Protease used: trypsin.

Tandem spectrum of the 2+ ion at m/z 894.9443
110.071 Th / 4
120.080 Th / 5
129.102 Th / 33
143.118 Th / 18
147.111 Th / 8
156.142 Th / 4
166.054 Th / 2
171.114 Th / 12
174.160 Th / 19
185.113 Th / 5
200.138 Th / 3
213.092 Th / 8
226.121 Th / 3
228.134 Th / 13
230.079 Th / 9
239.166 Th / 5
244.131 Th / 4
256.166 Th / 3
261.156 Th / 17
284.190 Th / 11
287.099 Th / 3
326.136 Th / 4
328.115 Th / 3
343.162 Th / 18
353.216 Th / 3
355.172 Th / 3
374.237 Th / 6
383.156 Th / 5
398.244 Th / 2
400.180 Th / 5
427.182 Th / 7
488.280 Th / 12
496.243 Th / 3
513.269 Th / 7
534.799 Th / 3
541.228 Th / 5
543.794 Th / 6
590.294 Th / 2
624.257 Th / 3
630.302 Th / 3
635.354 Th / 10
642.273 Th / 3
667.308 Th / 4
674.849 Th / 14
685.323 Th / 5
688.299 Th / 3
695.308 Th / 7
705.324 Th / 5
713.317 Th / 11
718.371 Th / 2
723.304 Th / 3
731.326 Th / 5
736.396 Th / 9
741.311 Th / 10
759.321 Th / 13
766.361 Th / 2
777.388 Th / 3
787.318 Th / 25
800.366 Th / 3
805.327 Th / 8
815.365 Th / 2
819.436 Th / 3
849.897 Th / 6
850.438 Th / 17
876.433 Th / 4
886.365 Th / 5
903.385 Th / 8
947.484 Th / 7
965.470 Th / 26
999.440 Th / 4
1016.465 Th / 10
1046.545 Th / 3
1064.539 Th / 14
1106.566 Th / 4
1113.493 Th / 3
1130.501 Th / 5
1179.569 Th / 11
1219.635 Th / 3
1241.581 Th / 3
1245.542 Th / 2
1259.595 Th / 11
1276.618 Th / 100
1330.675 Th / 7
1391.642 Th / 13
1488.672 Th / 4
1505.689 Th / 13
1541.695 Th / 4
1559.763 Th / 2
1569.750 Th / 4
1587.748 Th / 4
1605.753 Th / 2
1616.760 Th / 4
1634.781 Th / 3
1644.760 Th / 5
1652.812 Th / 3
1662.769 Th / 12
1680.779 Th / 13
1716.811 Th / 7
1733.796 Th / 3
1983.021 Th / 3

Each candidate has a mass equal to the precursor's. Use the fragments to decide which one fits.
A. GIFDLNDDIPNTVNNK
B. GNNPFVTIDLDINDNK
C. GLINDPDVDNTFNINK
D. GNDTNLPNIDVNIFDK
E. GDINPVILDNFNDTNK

C
Matching b and y ions: 3 for A, 2 for B, 17 for C, 3 for D and 3 for E.

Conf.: confident
Peak labels: y1 (147.111), y2 (261.156), y3 (374.237), y4 (488.280), y5 (635.354), y6 (736.396), y7 (850.438), y8 (965.470), y9 (1064.539), y10 (1179.569), y10²⁺ (590.294), y11 (1276.618), y12 (1391.642), y13 (1505.689), b2 (171.114), b4 (398.244), b5 (513.269), y1-H2O (129.102), y2-NH3 (244.131), y9-H2O (1046.545), y11-NH3 (1259.595), y11-NH3²⁺ (630.302), y13-NH3 (1488.672), b5-NH3 (496.243), a2 (143.118), int IN-CO (200.138), int IN (228.134), int ND (230.079), int DPD (328.115), int IND (343.162), int DPDV (427.182), int PDVDN (541.228), int PDVDNT (642.273), immonium F (120.080)